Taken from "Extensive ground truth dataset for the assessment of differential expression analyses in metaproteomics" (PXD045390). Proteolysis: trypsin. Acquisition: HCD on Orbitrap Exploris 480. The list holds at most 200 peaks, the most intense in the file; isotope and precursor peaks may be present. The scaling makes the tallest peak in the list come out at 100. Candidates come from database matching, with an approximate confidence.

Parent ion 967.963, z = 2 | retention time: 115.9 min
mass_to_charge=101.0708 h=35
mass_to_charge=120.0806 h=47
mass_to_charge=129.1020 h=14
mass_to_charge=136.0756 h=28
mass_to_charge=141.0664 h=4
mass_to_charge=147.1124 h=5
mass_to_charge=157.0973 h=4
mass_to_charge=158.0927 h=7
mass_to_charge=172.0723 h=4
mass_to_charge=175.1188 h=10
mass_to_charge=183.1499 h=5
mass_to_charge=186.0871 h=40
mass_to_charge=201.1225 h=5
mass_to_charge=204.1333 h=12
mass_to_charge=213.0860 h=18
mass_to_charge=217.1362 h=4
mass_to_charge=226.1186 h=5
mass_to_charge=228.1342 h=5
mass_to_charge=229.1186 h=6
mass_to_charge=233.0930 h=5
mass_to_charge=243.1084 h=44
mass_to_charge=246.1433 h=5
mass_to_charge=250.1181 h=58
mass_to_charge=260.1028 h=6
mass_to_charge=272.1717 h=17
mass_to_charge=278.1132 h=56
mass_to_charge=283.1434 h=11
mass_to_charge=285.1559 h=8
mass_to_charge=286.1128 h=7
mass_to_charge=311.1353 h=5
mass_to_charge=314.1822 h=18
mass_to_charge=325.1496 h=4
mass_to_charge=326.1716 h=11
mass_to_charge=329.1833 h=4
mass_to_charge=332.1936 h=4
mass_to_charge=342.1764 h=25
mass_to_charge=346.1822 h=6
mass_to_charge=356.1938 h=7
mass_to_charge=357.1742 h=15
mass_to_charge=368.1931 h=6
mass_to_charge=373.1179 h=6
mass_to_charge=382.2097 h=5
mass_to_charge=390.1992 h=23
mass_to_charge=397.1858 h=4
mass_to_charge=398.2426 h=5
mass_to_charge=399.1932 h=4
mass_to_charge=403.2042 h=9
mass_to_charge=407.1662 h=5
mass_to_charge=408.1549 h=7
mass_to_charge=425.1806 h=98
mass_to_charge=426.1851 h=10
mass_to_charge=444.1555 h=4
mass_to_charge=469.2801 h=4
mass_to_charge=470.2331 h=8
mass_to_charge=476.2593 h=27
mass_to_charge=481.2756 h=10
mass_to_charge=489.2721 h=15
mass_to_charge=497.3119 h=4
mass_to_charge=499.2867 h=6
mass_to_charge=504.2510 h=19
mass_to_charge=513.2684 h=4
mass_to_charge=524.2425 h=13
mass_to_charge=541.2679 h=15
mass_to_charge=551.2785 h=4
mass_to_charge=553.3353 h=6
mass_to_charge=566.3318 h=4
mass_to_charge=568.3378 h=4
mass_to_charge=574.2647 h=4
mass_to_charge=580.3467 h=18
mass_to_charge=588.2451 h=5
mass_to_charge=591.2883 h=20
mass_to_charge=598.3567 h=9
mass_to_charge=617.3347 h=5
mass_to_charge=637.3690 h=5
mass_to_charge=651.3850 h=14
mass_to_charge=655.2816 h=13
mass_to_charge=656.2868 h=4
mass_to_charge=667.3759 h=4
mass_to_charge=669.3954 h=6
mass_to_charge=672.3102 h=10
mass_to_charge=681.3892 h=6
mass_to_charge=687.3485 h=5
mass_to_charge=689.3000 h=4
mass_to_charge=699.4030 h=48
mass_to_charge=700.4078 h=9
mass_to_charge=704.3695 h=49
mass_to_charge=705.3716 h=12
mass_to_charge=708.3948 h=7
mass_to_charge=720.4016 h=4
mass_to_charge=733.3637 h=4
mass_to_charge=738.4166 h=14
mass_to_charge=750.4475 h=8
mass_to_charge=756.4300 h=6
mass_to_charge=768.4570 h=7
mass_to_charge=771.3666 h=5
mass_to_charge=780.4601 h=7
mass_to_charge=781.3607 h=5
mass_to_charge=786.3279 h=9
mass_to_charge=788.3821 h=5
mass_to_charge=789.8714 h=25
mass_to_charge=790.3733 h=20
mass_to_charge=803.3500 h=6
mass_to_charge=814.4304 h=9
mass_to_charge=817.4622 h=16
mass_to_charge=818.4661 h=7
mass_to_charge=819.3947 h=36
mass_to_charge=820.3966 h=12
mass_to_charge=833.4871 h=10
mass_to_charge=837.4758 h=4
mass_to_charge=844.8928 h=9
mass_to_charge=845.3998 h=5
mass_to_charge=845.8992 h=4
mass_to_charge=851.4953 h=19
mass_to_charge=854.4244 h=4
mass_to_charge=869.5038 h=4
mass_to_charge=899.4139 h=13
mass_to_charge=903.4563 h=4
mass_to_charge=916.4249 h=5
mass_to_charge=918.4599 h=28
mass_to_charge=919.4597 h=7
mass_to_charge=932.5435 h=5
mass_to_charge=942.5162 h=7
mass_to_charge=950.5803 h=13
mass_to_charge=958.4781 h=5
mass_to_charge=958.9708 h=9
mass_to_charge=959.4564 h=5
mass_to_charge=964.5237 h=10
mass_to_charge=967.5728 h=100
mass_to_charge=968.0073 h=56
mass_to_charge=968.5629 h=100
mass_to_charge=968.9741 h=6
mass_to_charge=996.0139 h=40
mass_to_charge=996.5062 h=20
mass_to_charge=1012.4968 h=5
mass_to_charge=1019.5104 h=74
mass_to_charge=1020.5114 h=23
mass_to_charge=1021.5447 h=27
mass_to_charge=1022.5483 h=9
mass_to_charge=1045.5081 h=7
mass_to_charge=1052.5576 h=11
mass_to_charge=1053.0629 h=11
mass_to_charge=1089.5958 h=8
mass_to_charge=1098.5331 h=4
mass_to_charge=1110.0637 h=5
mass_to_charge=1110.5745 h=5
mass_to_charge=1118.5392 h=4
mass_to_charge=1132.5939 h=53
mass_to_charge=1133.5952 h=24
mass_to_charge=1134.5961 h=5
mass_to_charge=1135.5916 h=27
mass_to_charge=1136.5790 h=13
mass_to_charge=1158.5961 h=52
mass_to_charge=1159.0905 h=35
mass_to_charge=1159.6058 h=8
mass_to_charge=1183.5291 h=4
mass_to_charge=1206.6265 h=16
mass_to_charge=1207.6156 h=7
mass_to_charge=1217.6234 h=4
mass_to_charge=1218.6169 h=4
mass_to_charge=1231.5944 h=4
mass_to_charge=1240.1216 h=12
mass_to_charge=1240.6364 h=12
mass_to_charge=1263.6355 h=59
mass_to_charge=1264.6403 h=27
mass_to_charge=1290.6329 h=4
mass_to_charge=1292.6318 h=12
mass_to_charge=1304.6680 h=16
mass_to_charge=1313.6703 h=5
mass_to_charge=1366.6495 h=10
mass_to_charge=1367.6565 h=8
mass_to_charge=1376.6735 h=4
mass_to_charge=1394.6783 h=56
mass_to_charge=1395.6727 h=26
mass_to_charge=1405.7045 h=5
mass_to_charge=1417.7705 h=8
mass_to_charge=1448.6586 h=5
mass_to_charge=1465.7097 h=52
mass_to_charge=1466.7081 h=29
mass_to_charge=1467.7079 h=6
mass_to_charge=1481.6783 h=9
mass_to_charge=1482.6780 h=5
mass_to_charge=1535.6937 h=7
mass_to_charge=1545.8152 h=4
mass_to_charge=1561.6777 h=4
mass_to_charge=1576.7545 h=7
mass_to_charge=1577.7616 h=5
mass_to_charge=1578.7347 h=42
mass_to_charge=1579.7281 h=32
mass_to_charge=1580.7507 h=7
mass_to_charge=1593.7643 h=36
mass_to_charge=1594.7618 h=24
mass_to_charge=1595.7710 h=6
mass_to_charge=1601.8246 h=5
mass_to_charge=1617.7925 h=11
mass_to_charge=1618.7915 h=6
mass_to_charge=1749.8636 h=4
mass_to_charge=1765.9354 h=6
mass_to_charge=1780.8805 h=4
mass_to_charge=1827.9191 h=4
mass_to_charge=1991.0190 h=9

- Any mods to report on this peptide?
  No, there is none to report.

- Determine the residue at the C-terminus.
  The residue is arginine (R).

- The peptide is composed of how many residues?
  A total of 19 residues.

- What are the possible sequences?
  #1 NAGVQAMMLTVDSITGGNR	high, 90%

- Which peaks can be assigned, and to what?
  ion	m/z
imm. Q	101.0708
a2+	158.0927
y1+	175.1188
b2+	186.0871
int AGV	228.1342
b3+	243.1084
int GVQ	285.1559
a4+	314.1822
b4-NH3+	325.1496
int ITGG	329.1833
b4+	342.1764
y3+	346.1822
int AGVQ	356.1938
y4+	403.2042
b5+	470.2331
y5+	504.2510
b6-NH3+	524.2425
b6+	541.2679
y6+	617.3347
b7-NH3+	655.2816
b7-NH3+ 13C	656.2868
b7+	672.3102
y7+	704.3695
y7+ 13C	705.3716
y14++	733.3637
b8-NH3+	786.3279
y15-H2O++	788.3821
b8+	803.3500
y8+	819.3947
y8+ 13C	820.3966
b9-NH3+	899.4139
y9+	918.4599
y9+ 13C	919.4597
parent-H2O++	958.9708
parent-NH3++	959.4564
y10+	1019.5104
y10+ 13C	1020.5114
b11-H2O+	1098.5331
y11+	1132.5939
y11+ 13C	1133.5952
y11+ 13C2	1134.5961
y12+	1263.6355
y12+ 13C	1264.6403
y13-H2O+	1376.6735
y13+	1394.6783
y13+ 13C	1395.6727
y14+	1465.7097
y14+ 13C	1466.7081
y14+ 13C2	1467.7079
y15-NH3+	1576.7545
y15-NH3+ 13C	1577.7616
y15+	1593.7643
y15+ 13C	1594.7618
y15+ 13C2	1595.7710
y17+	1749.8636
Likely co-fragmented peptide: IDQPDC[Carbamidomethyl]ANGFILDGFPR [z=2] - b2+ 229.1186, y2+ 272.1717, b3+ 357.1742, y4+ 476.2593, y5+ 591.2883, y8+ 964.5237, y9+ 1021.5447, y10+ 1135.5916, y11+ 1206.6265, y12+ 1366.6495, y13+ 1481.6783, y14+ 1578.7347